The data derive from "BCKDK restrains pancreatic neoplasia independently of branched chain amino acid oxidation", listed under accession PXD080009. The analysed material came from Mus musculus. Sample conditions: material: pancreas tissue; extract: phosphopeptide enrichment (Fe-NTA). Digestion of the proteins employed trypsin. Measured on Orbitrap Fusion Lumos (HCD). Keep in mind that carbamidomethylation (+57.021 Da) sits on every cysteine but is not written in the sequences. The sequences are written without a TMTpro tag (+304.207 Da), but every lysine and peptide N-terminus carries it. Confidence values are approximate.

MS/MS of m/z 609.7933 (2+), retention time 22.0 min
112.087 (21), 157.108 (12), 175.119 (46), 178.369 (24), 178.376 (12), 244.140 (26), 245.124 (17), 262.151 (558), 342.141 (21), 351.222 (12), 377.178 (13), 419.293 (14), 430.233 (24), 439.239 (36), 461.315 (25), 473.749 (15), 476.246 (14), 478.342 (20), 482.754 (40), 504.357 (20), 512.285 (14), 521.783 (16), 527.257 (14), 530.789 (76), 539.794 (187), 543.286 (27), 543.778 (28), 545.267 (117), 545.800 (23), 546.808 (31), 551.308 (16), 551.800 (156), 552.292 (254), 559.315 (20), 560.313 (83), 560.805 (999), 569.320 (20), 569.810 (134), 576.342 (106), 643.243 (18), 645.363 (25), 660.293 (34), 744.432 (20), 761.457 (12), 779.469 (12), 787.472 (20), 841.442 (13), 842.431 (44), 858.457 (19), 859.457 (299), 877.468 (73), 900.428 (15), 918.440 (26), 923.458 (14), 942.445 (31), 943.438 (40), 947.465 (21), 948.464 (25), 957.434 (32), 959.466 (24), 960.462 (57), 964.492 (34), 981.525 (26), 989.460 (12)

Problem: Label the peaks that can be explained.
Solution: 175.12 -> y1+; 262.15 -> y2+; 377.18 -> y3+; 476.25 -> y4+; 643.24 -> y5+; 461.32 -> b1+; 576.34 -> b2+; 957.43 -> b5+; 157.11 -> y1-H2O+; 244.14 -> y2-H2O+; 245.12 -> y2-NH3+; 545.27 -> y5-H3PO4+; 660.29 -> y6-H3PO4+; 559.32 -> b2-NH3+; 645.36 -> b3-H3PO4+; 744.43 -> b4-H3PO4+; 859.46 -> b5-H3PO4+; 430.23 -> b5-H3PO4++; 473.75 -> b6-H3PO4++; 560.81 -> prec-H3PO4++; 112.09 -> immonium R-NH3

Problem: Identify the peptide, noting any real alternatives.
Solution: RDS(ph)VDSR - high

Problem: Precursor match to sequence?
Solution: Theoretical m/z = 609.7936, thus error = -0.5 ppm.